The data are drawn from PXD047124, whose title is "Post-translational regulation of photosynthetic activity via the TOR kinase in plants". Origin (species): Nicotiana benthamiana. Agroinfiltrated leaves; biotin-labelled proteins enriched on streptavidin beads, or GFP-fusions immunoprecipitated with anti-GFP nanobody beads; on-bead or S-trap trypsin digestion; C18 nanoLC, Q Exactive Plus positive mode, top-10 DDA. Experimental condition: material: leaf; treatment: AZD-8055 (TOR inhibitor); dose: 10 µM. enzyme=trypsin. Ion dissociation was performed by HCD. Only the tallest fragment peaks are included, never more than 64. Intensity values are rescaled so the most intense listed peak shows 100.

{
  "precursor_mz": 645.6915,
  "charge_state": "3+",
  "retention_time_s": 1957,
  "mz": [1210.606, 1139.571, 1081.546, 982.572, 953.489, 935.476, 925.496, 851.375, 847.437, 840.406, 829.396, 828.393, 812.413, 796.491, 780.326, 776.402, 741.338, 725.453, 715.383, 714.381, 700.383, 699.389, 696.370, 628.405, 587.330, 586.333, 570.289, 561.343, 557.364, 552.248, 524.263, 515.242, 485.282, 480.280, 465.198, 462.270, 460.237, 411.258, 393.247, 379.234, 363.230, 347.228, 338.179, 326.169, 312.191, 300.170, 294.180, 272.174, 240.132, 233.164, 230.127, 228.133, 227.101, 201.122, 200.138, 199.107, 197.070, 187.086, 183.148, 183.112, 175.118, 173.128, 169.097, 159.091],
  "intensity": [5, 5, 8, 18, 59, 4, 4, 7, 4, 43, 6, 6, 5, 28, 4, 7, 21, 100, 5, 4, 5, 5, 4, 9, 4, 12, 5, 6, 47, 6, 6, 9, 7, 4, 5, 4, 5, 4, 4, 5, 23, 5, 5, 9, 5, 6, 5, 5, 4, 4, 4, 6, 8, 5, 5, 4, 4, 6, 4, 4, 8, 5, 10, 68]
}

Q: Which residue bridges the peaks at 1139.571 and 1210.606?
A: Gap 71.035: alanine (A), residue mass 71.037.

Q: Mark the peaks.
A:
ion	m/z
imm(W)	159.091
internal AP	169.097
internal TV-CO	173.128
internal TV-H2O	183.112
internal EP-CO	199.107
internal TV	201.122
internal EP	227.101
b2-H2O	240.132
internal LW-CO	272.174
internal PLT-H2O	294.180
internal LW	300.170
internal PLT	312.191
internal PEV	326.169
y3	347.228
y7++	363.230
internal PAPL	379.234
internal PLTV	411.258
internal PAPLT	480.280
b4	515.242
y5	557.364
b9++	570.289
y6	628.405
internal PEVLWA	696.370
y7	725.453
b6	741.338
y8	796.491
a7	812.413
b7	840.406
a8	925.496
b8-H2O	935.476
b8	953.489
y9	982.572
b9	1139.571
b10	1210.606

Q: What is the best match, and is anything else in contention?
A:
1. KEQEPEVLWAPAPLTVK | 99%

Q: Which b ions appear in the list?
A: b4, b6, b7, b8, b9 and b10.

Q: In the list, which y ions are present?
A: y3, y5, y6, y7, y8 and y9.

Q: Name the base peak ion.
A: The peak at m/z 725.453 is y7: the last 7 residues (PAPLTVK), charge 1+.